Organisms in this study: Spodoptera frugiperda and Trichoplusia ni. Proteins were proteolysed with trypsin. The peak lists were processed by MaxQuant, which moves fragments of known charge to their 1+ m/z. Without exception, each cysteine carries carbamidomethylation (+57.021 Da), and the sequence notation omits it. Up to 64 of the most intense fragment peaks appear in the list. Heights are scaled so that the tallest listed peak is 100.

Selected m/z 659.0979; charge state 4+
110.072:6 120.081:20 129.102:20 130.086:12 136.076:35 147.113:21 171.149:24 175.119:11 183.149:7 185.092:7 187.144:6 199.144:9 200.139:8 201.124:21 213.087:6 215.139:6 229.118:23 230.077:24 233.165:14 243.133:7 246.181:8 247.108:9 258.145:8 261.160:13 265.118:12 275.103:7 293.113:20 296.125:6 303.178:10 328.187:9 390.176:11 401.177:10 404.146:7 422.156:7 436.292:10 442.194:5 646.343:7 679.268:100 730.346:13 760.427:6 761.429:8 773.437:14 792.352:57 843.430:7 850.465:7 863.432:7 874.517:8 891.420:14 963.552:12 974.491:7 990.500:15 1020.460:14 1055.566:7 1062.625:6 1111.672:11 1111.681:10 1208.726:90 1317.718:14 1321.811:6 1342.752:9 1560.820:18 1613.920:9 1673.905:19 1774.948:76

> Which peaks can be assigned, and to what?
679.268: b5 | 1208.726: y11 | 792.352: b6 | 136.076: Imm-Y | 147.113: y1 | 129.102: y1-H2O | 1020.460: b8 | 891.420: b7 | 773.437: y7 | 130.086: y1-NH3 | 1111.672: y10 | 436.292: int(PPLK) | 401.177: b3 | 1613.920: y14 | 328.187: int(DIV) | 246.181: y2 | 422.156: int(EYE) | 404.146: int(EYE-H2O) | 1321.811: y12

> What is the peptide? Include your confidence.
REDYDIVEYELPPLKN(deam)GEILVK
Confidence: 90%

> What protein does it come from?
Prostaglandin reductase 1 (LOC118264099, A0A9R0EGE2, Spodoptera frugiperda), residues 19 to 40 (other genes whose proteins hold it: 1).